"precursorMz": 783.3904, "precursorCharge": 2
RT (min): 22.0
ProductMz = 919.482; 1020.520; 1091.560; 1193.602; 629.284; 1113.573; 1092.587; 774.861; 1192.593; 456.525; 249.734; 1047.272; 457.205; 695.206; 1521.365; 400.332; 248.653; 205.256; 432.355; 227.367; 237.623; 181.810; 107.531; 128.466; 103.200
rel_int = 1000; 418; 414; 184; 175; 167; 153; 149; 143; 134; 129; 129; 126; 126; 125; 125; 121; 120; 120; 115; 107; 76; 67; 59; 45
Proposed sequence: ATNSTATPSSTLGTTR (0.90)
Mods: none
Chemical formula: C62H108N20O27
Precursor mass error: -1.9 ppm
Matched intensity: 54%
Cleavages seen: 4 of 15
Measured neutral mass: 1564.766 Da
Residues the ladder does not order: A1-S4, P8-R16
Fragment annotation:
y(9) 919.482
y(10) 1020.520
y(11) 1091.560
y(12) 1192.593
b(5)-H2O 457.205
b(7)-H2O 629.284
y(12) iso1 1193.602

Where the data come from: Conditions of this sample: run type: standard. Fragmented by HCD. Material: synthetic peptides.